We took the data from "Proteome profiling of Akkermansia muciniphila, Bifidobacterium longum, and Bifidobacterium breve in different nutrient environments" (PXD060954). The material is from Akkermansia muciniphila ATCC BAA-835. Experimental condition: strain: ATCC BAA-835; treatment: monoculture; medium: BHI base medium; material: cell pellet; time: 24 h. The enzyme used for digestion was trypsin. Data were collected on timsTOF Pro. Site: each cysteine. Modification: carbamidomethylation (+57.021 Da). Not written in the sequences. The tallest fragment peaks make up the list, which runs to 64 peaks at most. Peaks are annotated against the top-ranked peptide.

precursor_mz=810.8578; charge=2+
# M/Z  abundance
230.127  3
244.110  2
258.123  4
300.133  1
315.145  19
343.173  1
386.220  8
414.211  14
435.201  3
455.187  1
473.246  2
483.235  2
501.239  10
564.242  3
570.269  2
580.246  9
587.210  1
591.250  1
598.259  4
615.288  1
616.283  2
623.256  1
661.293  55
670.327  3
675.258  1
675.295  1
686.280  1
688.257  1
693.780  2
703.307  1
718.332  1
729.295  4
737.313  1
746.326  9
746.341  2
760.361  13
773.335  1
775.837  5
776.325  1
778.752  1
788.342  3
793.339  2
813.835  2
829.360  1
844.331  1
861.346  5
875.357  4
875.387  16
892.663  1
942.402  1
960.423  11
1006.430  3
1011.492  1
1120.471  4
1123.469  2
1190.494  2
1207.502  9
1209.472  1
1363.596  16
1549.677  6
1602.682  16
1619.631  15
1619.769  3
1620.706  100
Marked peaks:
435.201	y3 +MER
564.242	y4 +E
661.293	y5 +P
760.361	y6 +V
875.387	y7 +D
1006.430	y8 +M
1120.471	y9 +N
1207.502	y10 +S
1363.596	y12 +GV
1549.677	y13 +W
258.123	b2 +AW
315.145	b3 +G
414.211	b4 +V
501.239	b5 +S
615.288	b6 +N
746.326	b7 +M
861.346	b8 +D
960.423	b9 +V
483.235	b5-H2O
598.259	b6-NH3
729.295	b7-NH3
844.331	b8-NH3
942.402	b9-H2O
230.127	a2
386.220	a4
473.246	a5
718.332	a7
1620.706	prec
343.173	internal-WGV
Proposed peptide: AWGVSNMDVPEMER, probability 99%
Mods: none | Formula: C68H105N19O23S2 | Calculated monoisotopic mass: 1619.7072 Da | Error: -3.8 ppm | Explained intensity: 77% | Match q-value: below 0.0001 | Protein: Aldo/keto reductase (Amuc_1775, B2UMN7) | Residues: 135-148 | Measured neutral mass: 1619.701 Da | Order taken from the database: M12-R14